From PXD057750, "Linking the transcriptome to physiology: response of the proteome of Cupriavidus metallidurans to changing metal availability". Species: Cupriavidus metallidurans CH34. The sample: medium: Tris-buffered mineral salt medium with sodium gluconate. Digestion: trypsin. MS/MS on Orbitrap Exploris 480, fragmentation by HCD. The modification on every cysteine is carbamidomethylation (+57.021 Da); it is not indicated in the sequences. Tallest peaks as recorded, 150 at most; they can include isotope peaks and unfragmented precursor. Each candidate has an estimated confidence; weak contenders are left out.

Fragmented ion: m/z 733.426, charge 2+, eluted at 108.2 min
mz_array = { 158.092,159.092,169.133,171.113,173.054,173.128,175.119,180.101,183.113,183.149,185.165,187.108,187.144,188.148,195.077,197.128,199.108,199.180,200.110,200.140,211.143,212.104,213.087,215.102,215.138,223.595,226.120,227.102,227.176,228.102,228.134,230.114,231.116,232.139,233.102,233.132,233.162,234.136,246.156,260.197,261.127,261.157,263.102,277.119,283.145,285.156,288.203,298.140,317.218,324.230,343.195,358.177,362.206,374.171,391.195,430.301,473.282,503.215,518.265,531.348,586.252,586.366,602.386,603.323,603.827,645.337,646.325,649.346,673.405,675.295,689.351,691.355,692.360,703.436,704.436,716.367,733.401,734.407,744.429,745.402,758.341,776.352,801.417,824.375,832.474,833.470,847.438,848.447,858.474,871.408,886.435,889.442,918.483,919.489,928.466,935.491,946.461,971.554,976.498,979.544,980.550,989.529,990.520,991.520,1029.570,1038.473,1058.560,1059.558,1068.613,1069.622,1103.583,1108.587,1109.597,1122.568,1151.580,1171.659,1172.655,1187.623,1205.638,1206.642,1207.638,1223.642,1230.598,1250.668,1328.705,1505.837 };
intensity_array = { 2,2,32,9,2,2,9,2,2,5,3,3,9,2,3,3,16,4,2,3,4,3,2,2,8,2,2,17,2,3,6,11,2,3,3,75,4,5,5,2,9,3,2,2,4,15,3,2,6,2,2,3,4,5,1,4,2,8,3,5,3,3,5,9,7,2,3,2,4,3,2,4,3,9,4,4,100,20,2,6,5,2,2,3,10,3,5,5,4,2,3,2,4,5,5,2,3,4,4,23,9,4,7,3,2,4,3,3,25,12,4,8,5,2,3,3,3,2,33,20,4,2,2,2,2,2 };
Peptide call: GINLPLLVQGQASR (90%)
Modifications: none
Formula: C64H112N20O19
Calculated mass: 1464.8413 Da
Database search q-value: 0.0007
Protein match: ATP-dependent helicase (yoaA, Q1LP05)
Position in protein: 582-595
Species: Cupriavidus metallidurans
Measured neutral mass: 1464.837 Da
Order not shown by the fragments: G1-I2, G10-S13
Peak assignments:
  175.119 y1 +R
  518.265 y5
  646.325 y6 +Q
  745.402 y7 +V
  858.474 y8 +L
  971.554 y9 +L
  1068.613 y10 +P
  171.113 b2 +GI
  285.156 b3 +N
  158.092 y1-NH3
  703.436 b7-H2O
  704.436 b7-H2O iso1
  1069.622 y10 iso1
Another precursor seems to contribute: M[Oxidation]LPEFETATLGLK, 2+, precursor 733.39. Ions: y2 260.197, b2 261.127, y3 317.218, b3 358.177, y4 430.301, y5 531.348, y6 602.386, y8 832.474, y9 979.544, y10 1108.587, y11 1205.638